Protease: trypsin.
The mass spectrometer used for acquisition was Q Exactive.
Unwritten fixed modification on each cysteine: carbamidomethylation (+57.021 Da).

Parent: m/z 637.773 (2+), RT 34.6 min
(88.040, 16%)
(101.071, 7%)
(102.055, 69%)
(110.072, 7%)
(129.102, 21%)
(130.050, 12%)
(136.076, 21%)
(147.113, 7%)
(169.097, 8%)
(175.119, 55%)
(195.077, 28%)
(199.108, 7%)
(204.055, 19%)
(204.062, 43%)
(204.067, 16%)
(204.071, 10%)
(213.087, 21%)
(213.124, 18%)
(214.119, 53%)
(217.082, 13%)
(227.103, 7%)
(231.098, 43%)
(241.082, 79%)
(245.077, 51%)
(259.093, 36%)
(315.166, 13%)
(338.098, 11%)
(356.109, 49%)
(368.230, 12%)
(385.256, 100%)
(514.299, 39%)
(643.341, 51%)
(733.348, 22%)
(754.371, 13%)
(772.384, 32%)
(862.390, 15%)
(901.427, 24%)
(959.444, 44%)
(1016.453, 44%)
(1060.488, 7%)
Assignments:
  88.040 Imm-D
  102.055 a1
  175.119 y1
  199.108 EP-28 internal
  217.082 ED-28 internal
  227.103 EP internal
  231.098 a2
  241.082 b2-18
  245.077 ED internal
  259.093 b2
  356.109 b3-18
  368.230 y3-17
  385.256 y3
  514.299 y4
  643.341 y5
  754.371 y6-18
  772.384 y6
  901.427 y7
  1016.453 y8
Top hit: EEDEEEEPLR (99%)
PTMs: none; Molecular formula: C51H79N13O25; Backbone bonds with an ion: 7 of 9; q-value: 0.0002; Observed mass: 1273.531 Da